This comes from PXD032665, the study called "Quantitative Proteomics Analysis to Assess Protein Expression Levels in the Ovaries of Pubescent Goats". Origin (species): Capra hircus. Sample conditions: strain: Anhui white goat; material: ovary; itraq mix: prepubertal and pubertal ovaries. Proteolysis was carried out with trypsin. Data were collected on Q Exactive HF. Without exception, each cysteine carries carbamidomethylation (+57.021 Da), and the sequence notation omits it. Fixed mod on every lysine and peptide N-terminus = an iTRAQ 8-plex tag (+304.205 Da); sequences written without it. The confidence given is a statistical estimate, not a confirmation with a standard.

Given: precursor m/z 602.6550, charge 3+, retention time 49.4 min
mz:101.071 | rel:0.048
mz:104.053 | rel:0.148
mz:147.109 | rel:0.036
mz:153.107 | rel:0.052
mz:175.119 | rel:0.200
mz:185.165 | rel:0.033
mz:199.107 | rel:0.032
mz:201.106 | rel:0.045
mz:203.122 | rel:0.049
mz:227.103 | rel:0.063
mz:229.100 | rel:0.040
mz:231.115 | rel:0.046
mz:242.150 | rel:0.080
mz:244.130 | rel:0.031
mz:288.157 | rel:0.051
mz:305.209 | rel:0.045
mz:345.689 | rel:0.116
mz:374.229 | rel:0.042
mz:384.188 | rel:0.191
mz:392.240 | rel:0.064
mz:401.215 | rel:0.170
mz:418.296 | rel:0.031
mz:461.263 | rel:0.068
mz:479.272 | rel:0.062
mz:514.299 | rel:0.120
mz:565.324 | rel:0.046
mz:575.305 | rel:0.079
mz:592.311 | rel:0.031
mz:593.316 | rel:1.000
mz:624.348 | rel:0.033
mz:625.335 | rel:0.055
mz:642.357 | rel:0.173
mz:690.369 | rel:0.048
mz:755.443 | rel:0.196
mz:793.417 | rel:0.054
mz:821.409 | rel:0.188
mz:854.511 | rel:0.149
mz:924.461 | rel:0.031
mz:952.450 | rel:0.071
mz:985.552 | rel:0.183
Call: SSNPMMVLQLPER
Assignment confidence: 99%
Modified residues: only the fixed ones
Error: -2.8 ppm
Explained intensity: 89%
Backbone bonds with an ion: 11 of 12
Taxon: Capra hircus
Order not fixed by the main ion series: P11-E12
Ions assigned: 175.119 y1 +R; 401.215 y3 +PE; 514.299 y4 +L; 642.357 y5 +Q; 755.443 y6 +L; 854.511 y7 +V; 985.552 y8 +M; 392.240 b1 +S; 479.272 b2 +S; 593.316 b3 +N; 690.369 b4 +P; 821.409 b5 +M; 952.450 b6 +M; 384.188 y3-NH3; 624.348 y5-H2O; 625.335 y5-NH3; 461.263 b2-H2O; 575.305 b3-H2O; 565.324 a3; 793.417 a5; 924.461 a6; 199.107 int PE-CO; 201.106 int PM-CO; 203.122 int MV-CO; 227.103 int PE; 229.100 int PM; 231.115 int MV; 242.150 int LQ; 101.071 Imm-Q; 104.053 Imm-M